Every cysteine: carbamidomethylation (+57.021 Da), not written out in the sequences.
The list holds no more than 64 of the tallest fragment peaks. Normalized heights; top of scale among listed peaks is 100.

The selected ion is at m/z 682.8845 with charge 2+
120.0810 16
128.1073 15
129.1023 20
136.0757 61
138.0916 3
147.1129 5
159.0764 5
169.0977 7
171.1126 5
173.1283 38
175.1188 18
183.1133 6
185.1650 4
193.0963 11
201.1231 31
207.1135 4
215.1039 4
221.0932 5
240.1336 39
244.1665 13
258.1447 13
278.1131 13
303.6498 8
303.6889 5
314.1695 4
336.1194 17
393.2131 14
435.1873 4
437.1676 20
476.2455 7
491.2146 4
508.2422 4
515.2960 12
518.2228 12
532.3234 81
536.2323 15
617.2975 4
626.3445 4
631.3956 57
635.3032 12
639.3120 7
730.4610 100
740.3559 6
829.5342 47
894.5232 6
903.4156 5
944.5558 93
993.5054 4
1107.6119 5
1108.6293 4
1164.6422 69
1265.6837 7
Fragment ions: 175.12 -> y1; 532.32 -> y4; 631.40 -> y5; 730.46 -> y6; 829.53 -> y7; 944.56 -> y8; 1107.61 -> y9; 1164.64 -> y10; 1265.68 -> y11; 201.12 -> b2; 258.14 -> b3; 536.23 -> b5; 635.30 -> b6; 515.30 -> y4-NH3; 183.11 -> b2-H2O; 240.13 -> b3-H2O; 518.22 -> b5-H2O; 617.30 -> b6-H2O; 173.13 -> a2; 508.24 -> a5; 159.08 -> int TG; 193.10 -> int GY-CO; 215.10 -> int DV; 221.09 -> int GY; 314.17 -> int DVV; 336.12 -> int GYD; 435.19 -> int GYDV; 437.17 -> int TGYD; 120.08 -> F immonium; 136.08 -> Y immonium
Rank 1: VTGYDVVVPLFR [very high, 99%]
Formula: C65H101N15O17
Calculated mass: 1363.7500 Da
Error: +3.3 ppm
Explained intensity: 83%
Cleavages seen: 9 of 11

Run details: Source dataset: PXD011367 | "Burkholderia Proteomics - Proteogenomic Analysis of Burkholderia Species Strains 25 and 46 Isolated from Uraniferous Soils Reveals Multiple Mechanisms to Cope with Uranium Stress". organism=Burkholderia sp. H5.7(2011). Sample details: strain: SRS-46; genome: SAMN08567954; material: cells; treatment: uranyl nitrate; dose: 1000 µM uranium; time: 1 day; medium: 4 M medium with 0.04% yeast extract. Protein cleavage by trypsin. Instrument = Q Exactive.